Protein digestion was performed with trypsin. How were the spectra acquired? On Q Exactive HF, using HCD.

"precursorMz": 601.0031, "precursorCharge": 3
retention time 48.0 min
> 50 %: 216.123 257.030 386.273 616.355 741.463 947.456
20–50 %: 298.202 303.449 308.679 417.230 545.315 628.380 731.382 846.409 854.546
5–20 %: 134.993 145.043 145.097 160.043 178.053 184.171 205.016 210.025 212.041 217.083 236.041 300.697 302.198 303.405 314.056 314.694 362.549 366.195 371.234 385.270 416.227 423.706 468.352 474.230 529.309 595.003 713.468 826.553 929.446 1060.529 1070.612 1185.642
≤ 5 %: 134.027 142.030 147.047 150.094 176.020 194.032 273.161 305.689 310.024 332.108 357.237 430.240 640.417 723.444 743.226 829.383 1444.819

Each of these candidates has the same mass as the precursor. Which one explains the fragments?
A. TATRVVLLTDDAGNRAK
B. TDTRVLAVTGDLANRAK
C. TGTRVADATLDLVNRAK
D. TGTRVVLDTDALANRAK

The answer is TATRVVLLTDDAGNRAK, option A.

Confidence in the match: 0.99
Annotated peaks: 741.463: b7, 616.355: y6, 947.456: y9, 846.409: y8, 854.546: b8, 628.380: b6, 545.315: y5, 731.382: y7, 308.679: y6++, 595.003: p-H2O+++, 366.195: y7++, 314.694: b6++, 529.309: b5, 474.230: y9++, 423.706: y8++, 929.446: y9-H2O, 145.097: a2, 1185.642: b11, 1060.529: y10, 713.468: a7, 1070.612: b10, 217.083: int TD, 826.553: a8, 371.234: b7++, 332.108: int TDD, 273.161: y5++, 430.240: b4, 305.689: b6-H2O++, 829.383: y8-NH3, 723.444: b7-H2O